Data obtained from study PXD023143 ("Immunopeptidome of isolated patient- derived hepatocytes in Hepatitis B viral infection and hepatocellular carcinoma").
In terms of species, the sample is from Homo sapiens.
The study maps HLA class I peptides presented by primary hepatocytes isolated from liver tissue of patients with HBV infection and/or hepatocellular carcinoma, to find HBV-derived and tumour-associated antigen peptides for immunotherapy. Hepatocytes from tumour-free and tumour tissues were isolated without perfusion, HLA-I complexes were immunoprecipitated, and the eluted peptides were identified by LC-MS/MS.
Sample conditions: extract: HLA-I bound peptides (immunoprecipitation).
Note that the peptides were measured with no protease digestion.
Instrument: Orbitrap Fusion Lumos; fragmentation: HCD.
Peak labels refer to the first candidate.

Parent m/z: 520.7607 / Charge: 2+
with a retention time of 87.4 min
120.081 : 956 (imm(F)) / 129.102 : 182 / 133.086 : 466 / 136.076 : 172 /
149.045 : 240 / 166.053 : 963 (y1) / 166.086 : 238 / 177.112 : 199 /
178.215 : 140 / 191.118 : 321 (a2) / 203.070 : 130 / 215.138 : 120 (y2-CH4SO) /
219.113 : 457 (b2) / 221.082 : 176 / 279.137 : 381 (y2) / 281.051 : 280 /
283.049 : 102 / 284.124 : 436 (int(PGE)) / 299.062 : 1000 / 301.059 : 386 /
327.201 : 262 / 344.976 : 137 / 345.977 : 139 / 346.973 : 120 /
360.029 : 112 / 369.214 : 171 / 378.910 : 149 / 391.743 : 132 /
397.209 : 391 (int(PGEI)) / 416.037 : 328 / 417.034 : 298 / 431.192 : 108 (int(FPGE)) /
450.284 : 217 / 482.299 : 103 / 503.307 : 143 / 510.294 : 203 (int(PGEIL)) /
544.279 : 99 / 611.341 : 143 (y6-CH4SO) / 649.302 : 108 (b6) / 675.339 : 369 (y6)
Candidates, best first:
* FAFPGEILM[+15.9949]: 0.99
Precursor mass error: +1.9 ppm
Bonds covered: 5 of 8
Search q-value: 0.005
From protein: Excitatory amino acid transporter 3 (SLC1A1, P43005)
Organism: Homo sapiens
Precursor neutral mass: 1039.507 Da